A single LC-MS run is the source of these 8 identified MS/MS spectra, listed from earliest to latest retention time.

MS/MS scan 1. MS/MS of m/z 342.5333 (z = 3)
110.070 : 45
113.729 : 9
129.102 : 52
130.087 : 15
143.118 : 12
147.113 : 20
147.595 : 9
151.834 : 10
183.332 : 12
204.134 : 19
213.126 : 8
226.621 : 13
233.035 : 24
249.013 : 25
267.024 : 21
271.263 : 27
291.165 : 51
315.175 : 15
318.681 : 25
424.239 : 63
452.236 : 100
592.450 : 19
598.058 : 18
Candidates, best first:
1. RGTHIAVSGK - near certain, 99%
Assignments:
110.070 : 45 (Imm-H)
113.729 : 9 (?)
129.102 : 52 (y1-H2O)
130.087 : 15 (y1-NH3)
143.118 : 12 (?)
147.113 : 20 (y1)
147.595 : 9 (?)
151.834 : 10 (?)
183.332 : 12 (?)
204.134 : 19 (y2)
213.126 : 8 (?)
226.621 : 13 (b4^2)
233.035 : 24 (?)
249.013 : 25 (?)
267.024 : 21 (?)
271.263 : 27 (?)
291.165 : 51 (y3)
315.175 : 15 (b3)
318.681 : 25 (b6^2)
424.239 : 63 (a4)
452.236 : 100 (b4)
592.450 : 19 (?)
598.058 : 18 (?)

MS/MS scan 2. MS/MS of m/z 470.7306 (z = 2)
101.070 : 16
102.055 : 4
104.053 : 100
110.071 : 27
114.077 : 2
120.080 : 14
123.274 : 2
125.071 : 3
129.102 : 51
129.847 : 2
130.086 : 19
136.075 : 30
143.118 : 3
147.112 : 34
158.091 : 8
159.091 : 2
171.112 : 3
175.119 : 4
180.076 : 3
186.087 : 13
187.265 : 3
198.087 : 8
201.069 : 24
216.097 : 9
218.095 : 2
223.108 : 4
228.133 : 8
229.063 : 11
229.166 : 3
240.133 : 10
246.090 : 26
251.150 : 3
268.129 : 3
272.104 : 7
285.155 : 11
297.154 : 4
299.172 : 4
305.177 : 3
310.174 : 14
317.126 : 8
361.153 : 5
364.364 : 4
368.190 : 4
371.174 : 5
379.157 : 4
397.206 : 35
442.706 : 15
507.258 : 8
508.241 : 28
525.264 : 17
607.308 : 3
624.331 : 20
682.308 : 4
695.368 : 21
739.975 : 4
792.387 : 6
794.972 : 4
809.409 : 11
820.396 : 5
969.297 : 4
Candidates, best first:
1. MNAVQSYK - near certain, 99%
Assignments:
101.070 : 16 (Imm-Q)
102.055 : 4 (?)
104.053 : 100 (Imm-M)
110.071 : 27 (?)
114.077 : 2 (?)
120.080 : 14 (?)
123.274 : 2 (?)
125.071 : 3 (?)
129.102 : 51 (y1-H2O)
129.847 : 2 (?)
130.086 : 19 (y1-NH3)
136.075 : 30 (Imm-Y)
143.118 : 3 (AV-CO internal)
147.112 : 34 (y1)
158.091 : 8 (NA-CO internal)
159.091 : 2 (?)
171.112 : 3 (AV internal)
175.119 : 4 (?)
180.076 : 3 (?)
186.087 : 13 (NA internal)
187.265 : 3 (?)
198.087 : 8 (QS-H2O internal)
201.069 : 24 (?)
216.097 : 9 (QS internal)
218.095 : 2 (a2)
223.108 : 4 (?)
228.133 : 8 (VQ internal)
229.063 : 11 (b2-NH3)
229.166 : 3 (?)
240.133 : 10 (?)
246.090 : 26 (b2)
251.150 : 3 (?)
268.129 : 3 (?)
272.104 : 7 (?)
285.155 : 11 (NAV internal)
297.154 : 4 (?)
299.172 : 4 (AVQ internal)
305.177 : 3 (?)
310.174 : 14 (y2)
317.126 : 8 (b3)
361.153 : 5 (?)
364.364 : 4 (?)
368.190 : 4 (?)
371.174 : 5 (?)
379.157 : 4 (QSY internal)
397.206 : 35 (y3)
442.706 : 15 (?)
507.258 : 8 (y4-H2O)
508.241 : 28 (y4-NH3)
525.264 : 17 (y4)
607.308 : 3 (y5-NH3)
624.331 : 20 (y5)
682.308 : 4 (?)
695.368 : 21 (y6)
739.975 : 4 (?)
792.387 : 6 (y7-NH3)
794.972 : 4 (?)
809.409 : 11 (y7)
820.396 : 5 (?)
969.297 : 4 (?)

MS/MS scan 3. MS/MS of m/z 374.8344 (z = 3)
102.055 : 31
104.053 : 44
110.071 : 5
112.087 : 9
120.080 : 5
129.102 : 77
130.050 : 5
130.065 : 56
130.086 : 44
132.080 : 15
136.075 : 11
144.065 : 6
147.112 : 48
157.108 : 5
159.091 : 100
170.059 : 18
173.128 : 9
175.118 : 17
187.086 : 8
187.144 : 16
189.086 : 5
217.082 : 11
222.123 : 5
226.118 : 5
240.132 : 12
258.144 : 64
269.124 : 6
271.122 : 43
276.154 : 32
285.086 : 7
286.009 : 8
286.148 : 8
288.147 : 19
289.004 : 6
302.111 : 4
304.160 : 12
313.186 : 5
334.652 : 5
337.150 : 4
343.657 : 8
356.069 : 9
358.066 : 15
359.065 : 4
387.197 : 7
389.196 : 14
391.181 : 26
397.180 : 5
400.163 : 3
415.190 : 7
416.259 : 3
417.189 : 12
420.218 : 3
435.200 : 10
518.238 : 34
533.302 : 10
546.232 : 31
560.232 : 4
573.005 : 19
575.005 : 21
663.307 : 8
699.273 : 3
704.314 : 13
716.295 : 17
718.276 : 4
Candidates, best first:
1. MREEWDEK - near certain, 99%
Assignments:
102.055 : 31 (Imm-E)
104.053 : 44 (Imm-M)
110.071 : 5 (?)
112.087 : 9 (Imm-R-NH3)
120.080 : 5 (?)
129.102 : 77 (y1-H2O)
130.050 : 5 (?)
130.065 : 56 (?)
130.086 : 44 (y1-NH3)
132.080 : 15 (?)
136.075 : 11 (?)
144.065 : 6 (?)
147.112 : 48 (y1)
157.108 : 5 (?)
159.091 : 100 (Imm-W)
170.059 : 18 (?)
173.128 : 9 (?)
175.118 : 17 (?)
187.086 : 8 (y3-H2O^2)
187.144 : 16 (?)
189.086 : 5 (?)
217.082 : 11 (?)
222.123 : 5 (?)
226.118 : 5 (?)
240.132 : 12 (?)
258.144 : 64 (y2-H2O)
269.124 : 6 (?)
271.122 : 43 (b2-NH3)
276.154 : 32 (y2)
285.086 : 7 (?)
286.009 : 8 (?)
286.148 : 8 (RE internal)
288.147 : 19 (b2)
289.004 : 6 (?)
302.111 : 4 (WD internal)
304.160 : 12 (?)
313.186 : 5 (?)
334.652 : 5 (?)
337.150 : 4 (?)
343.657 : 8 (?)
356.069 : 9 (?)
358.066 : 15 (?)
359.065 : 4 (?)
387.197 : 7 (?)
389.196 : 14 (a3)
391.181 : 26 (y3)
397.180 : 5 (REE-H2O internal)
400.163 : 3 (b3-NH3)
415.190 : 7 (REE internal)
416.259 : 3 (?)
417.189 : 12 (b3)
420.218 : 3 (?)
435.200 : 10 (?)
518.238 : 34 (a4)
533.302 : 10 (?)
546.232 : 31 (b4)
560.232 : 4 (y4-NH3)
573.005 : 19 (?)
575.005 : 21 (?)
663.307 : 8 (?)
699.273 : 3 (?)
704.314 : 13 (?)
716.295 : 17 (?)
718.276 : 4 (?)

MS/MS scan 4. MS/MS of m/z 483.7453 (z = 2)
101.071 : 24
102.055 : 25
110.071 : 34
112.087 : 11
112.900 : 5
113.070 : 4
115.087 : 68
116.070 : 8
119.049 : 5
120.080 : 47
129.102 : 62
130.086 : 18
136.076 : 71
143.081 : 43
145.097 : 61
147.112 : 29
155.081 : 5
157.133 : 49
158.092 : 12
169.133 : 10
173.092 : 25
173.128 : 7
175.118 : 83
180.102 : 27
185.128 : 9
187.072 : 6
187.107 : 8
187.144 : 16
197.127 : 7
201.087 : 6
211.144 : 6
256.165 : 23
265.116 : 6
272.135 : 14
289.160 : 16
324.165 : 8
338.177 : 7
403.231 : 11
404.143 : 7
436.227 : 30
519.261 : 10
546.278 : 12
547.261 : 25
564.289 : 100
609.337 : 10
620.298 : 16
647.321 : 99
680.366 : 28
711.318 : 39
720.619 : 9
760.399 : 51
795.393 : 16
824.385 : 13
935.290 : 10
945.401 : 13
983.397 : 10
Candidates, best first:
1. AALM[Oxidation]QFNR - near certain, 99%
Assignments:
101.071 : 24 (Imm-Q)
102.055 : 25 (?)
110.071 : 34 (?)
112.087 : 11 (Imm-R-NH3)
112.900 : 5 (?)
113.070 : 4 (?)
115.087 : 68 (a2)
116.070 : 8 (?)
119.049 : 5 (?)
120.080 : 47 (Imm-F)
129.102 : 62 (?)
130.086 : 18 (?)
136.076 : 71 (?)
143.081 : 43 (b2)
145.097 : 61 (?)
147.112 : 29 (?)
155.081 : 5 (?)
157.133 : 49 (?)
158.092 : 12 (y1-NH3)
169.133 : 10 (?)
173.092 : 25 (?)
173.128 : 7 (?)
175.118 : 83 (y1)
180.102 : 27 (?)
185.128 : 9 (?)
187.072 : 6 (?)
187.107 : 8 (?)
187.144 : 16 (?)
197.127 : 7 (?)
201.087 : 6 (?)
211.144 : 6 (?)
256.165 : 23 (b3)
265.116 : 6 (?)
272.135 : 14 (y2-NH3)
289.160 : 16 (y2)
324.165 : 8 (?)
338.177 : 7 (?)
403.231 : 11 (?)
404.143 : 7 (?)
436.227 : 30 (y3)
519.261 : 10 (?)
546.278 : 12 (y4-H2O)
547.261 : 25 (y4-NH3)
564.289 : 100 (y4)
609.337 : 10 (?)
620.298 : 16 (?)
647.321 : 99 (y5-CH4SO)
680.366 : 28 (?)
711.318 : 39 (y5)
720.619 : 9 (?)
760.399 : 51 (?)
795.393 : 16 (?)
824.385 : 13 (?)
935.290 : 10 (?)
945.401 : 13 (?)
983.397 : 10 (?)

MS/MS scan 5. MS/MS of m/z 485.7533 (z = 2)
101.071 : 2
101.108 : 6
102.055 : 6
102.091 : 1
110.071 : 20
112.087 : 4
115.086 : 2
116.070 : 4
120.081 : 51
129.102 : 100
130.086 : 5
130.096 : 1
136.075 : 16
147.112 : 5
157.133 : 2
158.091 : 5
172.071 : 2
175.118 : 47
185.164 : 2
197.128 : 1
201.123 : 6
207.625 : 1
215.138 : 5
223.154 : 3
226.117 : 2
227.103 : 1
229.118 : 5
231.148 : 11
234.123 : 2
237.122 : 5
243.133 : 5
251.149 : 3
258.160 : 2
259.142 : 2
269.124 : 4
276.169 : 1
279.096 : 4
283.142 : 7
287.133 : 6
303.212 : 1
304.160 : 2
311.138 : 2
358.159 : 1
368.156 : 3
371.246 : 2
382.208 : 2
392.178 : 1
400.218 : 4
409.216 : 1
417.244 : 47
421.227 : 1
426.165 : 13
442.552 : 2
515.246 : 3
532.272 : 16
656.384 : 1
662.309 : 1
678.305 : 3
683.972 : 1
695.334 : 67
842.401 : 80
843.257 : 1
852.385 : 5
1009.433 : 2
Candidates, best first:
1. KFYDLER - near certain, 99%
Assignments:
101.071 : 2 (?)
101.108 : 6 (a1)
102.055 : 6 (Imm-E)
102.091 : 1 (?)
110.071 : 20 (?)
112.087 : 4 (Imm-R-NH3)
115.086 : 2 (?)
116.070 : 4 (?)
120.081 : 51 (Imm-F)
129.102 : 100 (?)
130.086 : 5 (?)
130.096 : 1 (?)
136.075 : 16 (Imm-Y)
147.112 : 5 (?)
157.133 : 2 (?)
158.091 : 5 (y1-NH3)
172.071 : 2 (?)
175.118 : 47 (y1)
185.164 : 2 (?)
197.128 : 1 (?)
201.123 : 6 (DL-CO internal)
207.625 : 1 (?)
215.138 : 5 (LE-CO internal)
223.154 : 3 (?)
226.117 : 2 (?)
227.103 : 1 (?)
229.118 : 5 (DL internal)
231.148 : 11 (?)
234.123 : 2 (?)
237.122 : 5 (?)
243.133 : 5 (LE internal)
251.149 : 3 (?)
258.160 : 2 (b2-H2O)
259.142 : 2 (b2-NH3)
269.124 : 4 (?)
276.169 : 1 (b2)
279.096 : 4 (YD internal)
283.142 : 7 (FY-CO internal)
287.133 : 6 (y2-NH3)
303.212 : 1 (?)
304.160 : 2 (y2)
311.138 : 2 (FY internal)
358.159 : 1 (DLE internal)
368.156 : 3 (?)
371.246 : 2 (?)
382.208 : 2 (?)
392.178 : 1 (YDL internal)
400.218 : 4 (y3-NH3)
409.216 : 1 (?)
417.244 : 47 (y3)
421.227 : 1 (b3-H2O)
426.165 : 13 (FYD internal)
442.552 : 2 (?)
515.246 : 3 (y4-NH3)
532.272 : 16 (y4)
656.384 : 1 (?)
662.309 : 1 (?)
678.305 : 3 (y5-NH3)
683.972 : 1 (?)
695.334 : 67 (y5)
842.401 : 80 (y6)
843.257 : 1 (?)
852.385 : 5 (?)
1009.433 : 2 (?)

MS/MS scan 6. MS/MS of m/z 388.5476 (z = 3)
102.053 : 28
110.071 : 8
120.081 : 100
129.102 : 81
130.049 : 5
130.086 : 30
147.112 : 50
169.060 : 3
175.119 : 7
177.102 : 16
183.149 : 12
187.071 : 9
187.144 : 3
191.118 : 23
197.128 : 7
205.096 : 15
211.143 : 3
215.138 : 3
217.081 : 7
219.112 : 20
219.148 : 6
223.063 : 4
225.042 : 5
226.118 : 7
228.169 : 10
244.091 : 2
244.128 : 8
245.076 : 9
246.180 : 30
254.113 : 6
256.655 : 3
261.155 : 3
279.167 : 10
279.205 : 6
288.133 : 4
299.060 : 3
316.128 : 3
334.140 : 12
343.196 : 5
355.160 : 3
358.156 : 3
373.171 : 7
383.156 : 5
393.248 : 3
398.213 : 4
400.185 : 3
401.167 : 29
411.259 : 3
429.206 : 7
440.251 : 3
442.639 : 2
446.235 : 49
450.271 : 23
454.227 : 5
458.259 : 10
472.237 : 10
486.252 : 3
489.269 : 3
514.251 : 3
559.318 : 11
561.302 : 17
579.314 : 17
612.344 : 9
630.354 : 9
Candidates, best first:
1. VKDEIEGFVK - near certain, 99%
Assignments:
102.053 : 28 (Imm-E)
110.071 : 8 (?)
120.081 : 100 (Imm-F)
129.102 : 81 (y1-H2O)
130.049 : 5 (?)
130.086 : 30 (y1-NH3)
147.112 : 50 (y1)
169.060 : 3 (?)
175.119 : 7 (?)
177.102 : 16 (?)
183.149 : 12 (?)
187.071 : 9 (?)
187.144 : 3 (?)
191.118 : 23 (?)
197.128 : 7 (y3^2)
205.096 : 15 (?)
211.143 : 3 (b2-NH3)
215.138 : 3 (?)
217.081 : 7 (?)
219.112 : 20 (?)
219.148 : 6 (?)
223.063 : 4 (?)
225.042 : 5 (?)
226.118 : 7 (?)
228.169 : 10 (b2)
244.091 : 2 (?)
244.128 : 8 (?)
245.076 : 9 (?)
246.180 : 30 (y2)
254.113 : 6 (?)
256.655 : 3 (?)
261.155 : 3 (?)
279.167 : 10 (?)
279.205 : 6 (?)
288.133 : 4 (?)
299.060 : 3 (?)
316.128 : 3 (EGF-H2O internal)
334.140 : 12 (EGF internal)
343.196 : 5 (b3)
355.160 : 3 (KDE-H2O internal)
358.156 : 3 (DEI internal)
373.171 : 7 (KDE internal)
383.156 : 5 (?)
393.248 : 3 (y3)
398.213 : 4 (?)
400.185 : 3 (?)
401.167 : 29 (?)
411.259 : 3 (?)
429.206 : 7 (?)
440.251 : 3 (?)
442.639 : 2 (?)
446.235 : 49 (?)
450.271 : 23 (y4)
454.227 : 5 (b4-H2O)
458.259 : 10 (?)
472.237 : 10 (b4)
486.252 : 3 (KDEI internal)
489.269 : 3 (?)
514.251 : 3 (?)
559.318 : 11 (?)
561.302 : 17 (y5-H2O)
579.314 : 17 (y5)
612.344 : 9 (?)
630.354 : 9 (?)

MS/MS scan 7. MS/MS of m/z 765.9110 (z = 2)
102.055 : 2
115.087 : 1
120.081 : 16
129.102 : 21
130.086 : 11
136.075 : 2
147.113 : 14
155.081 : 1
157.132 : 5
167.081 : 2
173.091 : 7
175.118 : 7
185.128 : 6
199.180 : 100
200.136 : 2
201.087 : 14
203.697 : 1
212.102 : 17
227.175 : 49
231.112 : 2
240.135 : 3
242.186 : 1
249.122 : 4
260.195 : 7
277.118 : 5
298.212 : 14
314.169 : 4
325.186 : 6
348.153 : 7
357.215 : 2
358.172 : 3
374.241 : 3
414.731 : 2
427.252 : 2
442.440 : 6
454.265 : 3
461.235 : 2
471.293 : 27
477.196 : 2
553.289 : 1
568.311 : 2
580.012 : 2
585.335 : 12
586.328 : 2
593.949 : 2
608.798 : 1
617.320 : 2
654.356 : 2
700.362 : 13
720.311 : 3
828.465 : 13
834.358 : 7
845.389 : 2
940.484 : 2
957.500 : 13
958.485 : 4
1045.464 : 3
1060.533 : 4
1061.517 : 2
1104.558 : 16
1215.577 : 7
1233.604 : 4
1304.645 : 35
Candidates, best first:
1. LIAEFEKDNPNIK - near certain, 99%
Assignments:
102.055 : 2 (Imm-E)
115.087 : 1 (?)
120.081 : 16 (Imm-F)
129.102 : 21 (y1-H2O)
130.086 : 11 (y1-NH3)
136.075 : 2 (?)
147.113 : 14 (y1)
155.081 : 1 (?)
157.132 : 5 (IA-CO internal)
167.081 : 2 (?)
173.091 : 7 (AE-CO internal)
175.118 : 7 (?)
185.128 : 6 (IA internal)
199.180 : 100 (a2)
200.136 : 2 (?)
201.087 : 14 (AE internal)
203.697 : 1 (?)
212.102 : 17 (NP internal)
227.175 : 49 (b2)
231.112 : 2 (?)
240.135 : 3 (?)
242.186 : 1 (y2-H2O)
249.122 : 4 (EF-CO internal)
260.195 : 7 (y2)
277.118 : 5 (EF internal)
298.212 : 14 (b3)
314.169 : 4 (IAE internal)
325.186 : 6 (PNI internal)
348.153 : 7 (AEF internal)
357.215 : 2 (y3-NH3)
358.172 : 3 (KDN internal)
374.241 : 3 (y3)
414.731 : 2 (y7^2)
427.252 : 2 (b4)
442.440 : 6 (?)
454.265 : 3 (y4-NH3)
461.235 : 2 (IAEF internal)
471.293 : 27 (y4)
477.196 : 2 (AEFE internal)
553.289 : 1 (?)
568.311 : 2 (y5-NH3)
580.012 : 2 (?)
585.335 : 12 (y5)
586.328 : 2 (?)
593.949 : 2 (?)
608.798 : 1 (y10-NH3^2)
617.320 : 2 (y10^2)
654.356 : 2 (?)
700.362 : 13 (y6)
720.311 : 3 (?)
828.465 : 13 (y7)
834.358 : 7 (?)
845.389 : 2 (?)
940.484 : 2 (y8-NH3)
957.500 : 13 (y8)
958.485 : 4 (?)
1045.464 : 3 (?)
1060.533 : 4 (b9)
1061.517 : 2 (?)
1104.558 : 16 (y9)
1215.577 : 7 (y10-H2O)
1233.604 : 4 (y10)
1304.645 : 35 (y11)

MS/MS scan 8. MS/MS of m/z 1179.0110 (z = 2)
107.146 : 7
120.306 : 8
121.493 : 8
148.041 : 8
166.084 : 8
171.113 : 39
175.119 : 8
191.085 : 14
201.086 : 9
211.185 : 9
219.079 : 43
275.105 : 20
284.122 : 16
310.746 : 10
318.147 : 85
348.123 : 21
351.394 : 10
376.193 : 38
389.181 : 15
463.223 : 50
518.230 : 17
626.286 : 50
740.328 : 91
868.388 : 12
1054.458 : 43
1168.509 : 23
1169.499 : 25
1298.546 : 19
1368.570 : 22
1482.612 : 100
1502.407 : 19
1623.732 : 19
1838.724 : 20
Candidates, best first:
1. AVM[Oxidation]AENSGVNAENWQNYSGGSR - near certain, 99%
Assignments:
107.146 : 7 (?)
120.306 : 8 (?)
121.493 : 8 (?)
148.041 : 8 (?)
166.084 : 8 (?)
171.113 : 39 (b2)
175.119 : 8 (y1)
191.085 : 14 (M[Oxidation]A-CO internal)
201.086 : 9 (AE internal)
211.185 : 9 (?)
219.079 : 43 (M[Oxidation]A internal)
275.105 : 20 (?)
284.122 : 16 (?)
310.746 : 10 (?)
318.147 : 85 (b3)
348.123 : 21 (M[Oxidation]AE internal)
351.394 : 10 (?)
376.193 : 38 (y4)
389.181 : 15 (b4)
463.223 : 50 (y5)
518.230 : 17 (b5)
626.286 : 50 (y6)
740.328 : 91 (y7)
868.388 : 12 (y8)
1054.458 : 43 (y9)
1168.509 : 23 (y10)
1169.499 : 25 (?)
1298.546 : 19 (?)
1368.570 : 22 (y12)
1482.612 : 100 (y13)
1502.407 : 19 (?)
1623.732 : 19 (?)
1838.724 : 20 (?)

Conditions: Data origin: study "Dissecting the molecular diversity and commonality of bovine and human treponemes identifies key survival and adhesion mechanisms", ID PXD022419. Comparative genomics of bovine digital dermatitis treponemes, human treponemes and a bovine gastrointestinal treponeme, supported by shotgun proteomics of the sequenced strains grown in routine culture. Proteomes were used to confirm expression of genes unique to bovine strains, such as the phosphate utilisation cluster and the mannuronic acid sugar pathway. Experimental condition: material: cell pellet. Proteolysis was carried out with trypsin. Analysis was carried out on Q Exactive.